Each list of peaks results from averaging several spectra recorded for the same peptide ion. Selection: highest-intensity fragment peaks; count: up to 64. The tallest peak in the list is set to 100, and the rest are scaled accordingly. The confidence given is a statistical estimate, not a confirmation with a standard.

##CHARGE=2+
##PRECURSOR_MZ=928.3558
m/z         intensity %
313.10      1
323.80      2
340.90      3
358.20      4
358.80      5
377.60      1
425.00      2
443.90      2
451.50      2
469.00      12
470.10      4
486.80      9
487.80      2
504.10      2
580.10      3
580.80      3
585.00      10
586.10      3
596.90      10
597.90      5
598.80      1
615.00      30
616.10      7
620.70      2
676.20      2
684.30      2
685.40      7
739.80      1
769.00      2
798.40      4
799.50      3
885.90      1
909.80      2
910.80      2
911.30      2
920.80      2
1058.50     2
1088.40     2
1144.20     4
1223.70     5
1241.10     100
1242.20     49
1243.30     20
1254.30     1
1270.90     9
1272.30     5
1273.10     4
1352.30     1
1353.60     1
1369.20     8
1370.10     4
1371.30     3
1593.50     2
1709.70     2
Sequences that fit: {"C[Pyro-carbamidomethyl]NTQQPGC[Carbamidomethyl]ENVC[Carbamidomethyl]YDK": "99%"}
Modified residues: cyclised carbamidomethylation on C1, carbamidomethylation on C8 and carbamidomethylation on C12
Monoisotopic mass: 1854.6971 Da
Cleavages seen: 5 of 14
Residues the ladder does not order: C1-T3, P6-V11, Y13-K15
Marked peaks:
- y3, 425.00
- y4, 585.00
- y10, 1241.10
- y11, 1369.20
- b3, 358.80
- b4, 486.80
- b5, 615.00
- y11-H2O++, 676.20
- b3-H2O, 340.90
- b4-H2O, 469.00
- b5-H2O, 596.90
- b4-H2O isotope, 470.10
- b4 isotope, 487.80
- y4 isotope, 586.10
- b5 isotope, 616.10
- y10 isotope, 1242.20
- y11 isotope, 1370.10

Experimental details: The specimen is from Rattus norvegicus. For these spectra the fragmentation method was CID. Fragment m/z values are accurate only to about 0.5.